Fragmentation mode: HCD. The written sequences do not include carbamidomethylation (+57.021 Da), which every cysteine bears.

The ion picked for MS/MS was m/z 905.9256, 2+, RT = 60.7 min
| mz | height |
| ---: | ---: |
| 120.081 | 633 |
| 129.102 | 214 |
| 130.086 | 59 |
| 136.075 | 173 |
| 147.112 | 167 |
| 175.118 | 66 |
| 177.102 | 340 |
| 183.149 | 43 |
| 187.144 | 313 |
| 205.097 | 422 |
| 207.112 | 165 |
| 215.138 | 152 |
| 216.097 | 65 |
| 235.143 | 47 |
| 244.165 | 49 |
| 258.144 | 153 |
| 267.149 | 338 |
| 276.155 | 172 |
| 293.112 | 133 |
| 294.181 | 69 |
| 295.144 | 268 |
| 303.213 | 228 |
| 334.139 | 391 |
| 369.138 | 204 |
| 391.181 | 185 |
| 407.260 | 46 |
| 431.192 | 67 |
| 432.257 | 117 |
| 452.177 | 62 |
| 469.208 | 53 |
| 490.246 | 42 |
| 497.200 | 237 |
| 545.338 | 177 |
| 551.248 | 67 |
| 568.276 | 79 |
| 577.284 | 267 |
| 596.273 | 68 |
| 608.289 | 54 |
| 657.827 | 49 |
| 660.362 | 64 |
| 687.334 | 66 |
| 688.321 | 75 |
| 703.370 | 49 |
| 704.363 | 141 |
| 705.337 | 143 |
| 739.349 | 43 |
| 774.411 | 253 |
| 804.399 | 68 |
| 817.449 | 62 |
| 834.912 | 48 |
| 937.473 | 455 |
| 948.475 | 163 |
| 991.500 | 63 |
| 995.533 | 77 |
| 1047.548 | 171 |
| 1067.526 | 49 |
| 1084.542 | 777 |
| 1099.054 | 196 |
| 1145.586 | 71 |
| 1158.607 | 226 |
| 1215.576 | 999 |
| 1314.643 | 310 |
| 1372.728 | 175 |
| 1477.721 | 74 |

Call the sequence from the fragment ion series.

The precursor m/z of 905.9256 at charge 2+ translates to a neutral mass of 1809.837 Da.

y series | from C-terminus | start H2O + H+ (19.018):
y1 175.118: +156.100 = R
y2 303.213: +128.095 = K
y3 432.257: +129.044 = E
y4 545.338: +113.081 = L/I
y5 660.362: +115.024 = D
y6 774.411: +114.049 = N
y7 937.473: +163.062 = Y
y8 1084.542: +147.069 = F
y9 1215.576: +131.034 = M
y10 1314.643: +99.067 = V
y11 1477.721: +163.078 = Y
From the last y ion to the intact peptide (MH+): 333.12 = a gap (could be M(+15.99) + W, in either order)

b series (read from the N-terminus; start 1.007, a proton):
b2 205.097: +204.090 = a gap (could be F + G, in either order)
b3 334.139: +129.042 = E
b4 497.200: +163.061 = Y
b5 596.273: +99.073 = V

Putting the steps together: [gap 204.090]EYVMFYNDLEKR. This is not a full sequence. Read L as L or I.

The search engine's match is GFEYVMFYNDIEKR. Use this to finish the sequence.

GF accounts for the 204.090 gap (calc. 204.090).
Calculated mass 1809.840 Da; observed 1809.837 Da.

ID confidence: 0.99
Fragment matches: 1215.576 = y9; 1084.542 = y8; 120.081 = immonium F; 937.473 = y7; 205.097 = b2; 334.139 = b3; 177.102 = a2; 1314.643 = y10; 774.411 = y6; 497.200 = b4; 303.213 = y2; 545.338 = y4; 136.075 = immonium Y; 258.144 = int(EK); 293.112 = int(EY); 432.257 = y3; 568.276 = a5; 1477.721 = y11; 596.273 = b5; 175.118 = y1; 660.362 = y5; 608.289 = y9^2; 469.208 = a4; 1067.526 = y8-17; 657.827 = y10^2; 739.349 = y11^2